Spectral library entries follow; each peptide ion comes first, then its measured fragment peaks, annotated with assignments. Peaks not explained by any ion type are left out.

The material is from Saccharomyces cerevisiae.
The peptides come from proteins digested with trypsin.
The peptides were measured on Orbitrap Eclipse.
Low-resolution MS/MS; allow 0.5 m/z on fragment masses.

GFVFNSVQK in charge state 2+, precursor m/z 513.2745
177.04	131	a2
205.04	146	b2
411.16	328	y7++
451.11	169	b4
461.19	206	y4
504.19	444	prec-H2O++
565.19	80	b5
575.28	256	y5
576.23	83	y5 iso1
652.23	79	b6
722.31	999	y6
723.29	425	y6 iso1
821.39	518	y7
822.39	228	y7 iso1
879.28	202	b8
880.30	120	b8 iso1
Chance of being right: 0.99

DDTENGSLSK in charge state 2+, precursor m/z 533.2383
347.34	57	y3
418.21	112	y8++
461.21	132	b4
524.72	999	prec-H2O++
605.21	67	y6
734.35	55	y7
835.42	103	y8
919.45	202	b9
920.39	53	b9 iso1
Chance of being right: 0.98